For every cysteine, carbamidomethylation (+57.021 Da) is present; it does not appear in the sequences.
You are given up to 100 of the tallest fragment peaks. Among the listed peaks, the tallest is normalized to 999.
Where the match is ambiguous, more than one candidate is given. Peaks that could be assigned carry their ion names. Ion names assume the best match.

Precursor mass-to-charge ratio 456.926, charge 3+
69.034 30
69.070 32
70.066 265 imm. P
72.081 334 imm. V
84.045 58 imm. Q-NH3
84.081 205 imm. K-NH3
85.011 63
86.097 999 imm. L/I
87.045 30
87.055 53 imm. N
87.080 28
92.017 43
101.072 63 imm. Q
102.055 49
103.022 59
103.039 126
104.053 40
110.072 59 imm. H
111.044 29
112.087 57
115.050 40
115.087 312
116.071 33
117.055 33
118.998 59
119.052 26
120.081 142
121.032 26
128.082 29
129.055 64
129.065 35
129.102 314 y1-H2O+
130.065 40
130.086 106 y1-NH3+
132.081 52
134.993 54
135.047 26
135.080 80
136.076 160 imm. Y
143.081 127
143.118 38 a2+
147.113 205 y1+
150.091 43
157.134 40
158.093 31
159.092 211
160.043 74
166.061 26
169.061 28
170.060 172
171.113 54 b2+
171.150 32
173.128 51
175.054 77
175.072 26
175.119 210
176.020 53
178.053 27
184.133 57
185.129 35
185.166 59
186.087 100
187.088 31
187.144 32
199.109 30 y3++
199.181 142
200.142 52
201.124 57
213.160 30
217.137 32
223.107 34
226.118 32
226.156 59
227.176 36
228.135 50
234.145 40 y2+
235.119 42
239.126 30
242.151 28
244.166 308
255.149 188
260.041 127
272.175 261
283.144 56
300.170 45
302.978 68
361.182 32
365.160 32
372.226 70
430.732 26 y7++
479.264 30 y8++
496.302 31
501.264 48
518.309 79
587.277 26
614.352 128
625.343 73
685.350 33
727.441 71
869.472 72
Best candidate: LGQLPHVLNYSK 95%
Chemical formula: C63H101N17O17; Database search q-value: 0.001; Protein's organism: Saccharomyces cerevisiae; Observed mass: 1367.756 Da; Residues the ladder does not order: L1-G2, Q3-L4, H6-N9

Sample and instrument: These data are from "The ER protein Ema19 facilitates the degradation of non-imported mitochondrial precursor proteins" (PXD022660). The study covers Chlamydomonas reinhardtii and Saccharomyces cerevisiae. Experimental condition: material: cell lysate; medium: full medium with 2% glucose; extract: GFP-Trap co-immunoprecipitation, on-bead tryptic digest. Proteins were subjected to digestion with trypsin. The peptides were measured on Q Exactive HF. Peaks come from MaxQuant's processed lists, in which most multiply charged fragments are given as 1+.